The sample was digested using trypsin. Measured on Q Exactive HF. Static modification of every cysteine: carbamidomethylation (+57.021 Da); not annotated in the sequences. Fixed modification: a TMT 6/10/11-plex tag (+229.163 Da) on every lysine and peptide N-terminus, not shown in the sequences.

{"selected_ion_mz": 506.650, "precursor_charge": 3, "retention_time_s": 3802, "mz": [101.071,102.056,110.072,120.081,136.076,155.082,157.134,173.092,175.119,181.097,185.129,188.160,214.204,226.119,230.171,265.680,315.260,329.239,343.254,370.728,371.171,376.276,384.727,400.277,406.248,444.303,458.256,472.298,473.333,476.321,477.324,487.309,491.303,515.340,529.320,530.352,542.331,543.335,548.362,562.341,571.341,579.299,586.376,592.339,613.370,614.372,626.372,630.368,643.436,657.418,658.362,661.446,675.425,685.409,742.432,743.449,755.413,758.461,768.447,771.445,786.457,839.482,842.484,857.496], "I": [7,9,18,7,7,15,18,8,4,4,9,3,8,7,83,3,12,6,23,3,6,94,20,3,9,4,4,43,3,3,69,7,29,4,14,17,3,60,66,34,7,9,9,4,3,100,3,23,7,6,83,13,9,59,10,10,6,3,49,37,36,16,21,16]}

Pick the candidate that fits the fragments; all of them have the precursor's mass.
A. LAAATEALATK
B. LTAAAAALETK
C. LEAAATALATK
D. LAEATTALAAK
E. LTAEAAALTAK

Answer: C, LEAAATALATK. Matching b and y ions: 8 for A, 7 for B, 11 for C, 4 for D and 8 for E.

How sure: 99%
Peak assignments:
ion	m/z
y1	376.276
y2	477.324
y3	548.362
y4	661.446
b1	343.254
b2	472.298
b3	543.335
b4	614.372
b5	685.409
b6	786.457
b7	857.496
y3-H2O	530.352
y3-H2O²⁺	265.680
y4-H2O	643.436
b6-H2O	768.447
b7-H2O	839.482
a1	315.260
a2	444.303
a3	515.340
a4	586.376
a5	657.418
a6	758.461
internal AT-H2O	155.082
internal AL-CO	157.134
internal AT	173.092
internal AL	185.129
Imm-E	102.056
tag ion	230.171